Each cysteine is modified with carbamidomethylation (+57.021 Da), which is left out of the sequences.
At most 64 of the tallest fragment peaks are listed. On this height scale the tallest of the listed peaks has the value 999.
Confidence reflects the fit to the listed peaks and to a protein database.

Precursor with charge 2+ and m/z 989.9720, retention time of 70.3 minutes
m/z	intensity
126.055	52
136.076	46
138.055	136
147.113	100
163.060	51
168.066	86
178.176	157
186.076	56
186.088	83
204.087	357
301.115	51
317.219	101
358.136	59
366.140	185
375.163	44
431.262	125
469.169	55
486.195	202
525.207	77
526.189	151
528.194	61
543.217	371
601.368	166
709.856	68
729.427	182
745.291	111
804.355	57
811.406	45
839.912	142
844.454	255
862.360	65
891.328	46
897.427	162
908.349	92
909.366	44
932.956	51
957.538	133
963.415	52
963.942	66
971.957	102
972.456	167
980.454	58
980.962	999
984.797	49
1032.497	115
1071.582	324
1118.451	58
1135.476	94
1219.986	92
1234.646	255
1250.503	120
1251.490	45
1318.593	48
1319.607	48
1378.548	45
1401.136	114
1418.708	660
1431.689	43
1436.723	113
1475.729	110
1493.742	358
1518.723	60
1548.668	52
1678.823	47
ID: NADGQGW(+15.99)YNLDQGLNGIK
Probability correct: 0.90
PTMs: oxidation on W7
Chemical formula: C85H127N25O30
Theoretical neutral mass: 1977.9181 Da
Precursor mass error: +5.7 ppm
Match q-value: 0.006
Observed mass: 1977.929 Da
Residues whose order the peaks leave open: N1-A2, G13-L14, G16-I17
Fragment ions: 980.962 (parent-H2O++); 1418.708 (y12-H2O); 543.217 (b6); 1493.742 (y13); 1071.582 (y10); 844.454 (y8); 1234.646 (y11); 486.195 (b5); 729.427 (y7); 601.368 (y6); 897.427 (y16++); 526.189 (b6-NH3); 839.912 (y15++); 957.538 (y9); 431.262 (y4); 1250.503 (b11); 1436.723 (y12); 745.291 (b7); 1475.729 (y13-H2O); 317.219 (y3); 147.113 (y1); 1135.476 (b10); 908.349 (b8); 186.088 (b2); 525.207 (b6-H2O); 709.856 (y12-H2O++); 358.136 (b4); 1118.451 (b10-NH3); 469.169 (b5-NH3); 1548.668 (b14); 301.115 (b3); 1678.823 (y15); 891.328 (b8-NH3); 136.076 (imm. Y); 811.406 (y14++)

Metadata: The enzyme used for digestion was trypsin. The peptide ions were fragmented by HCD; the mass spectrometer was Orbitrap Fusion Lumos.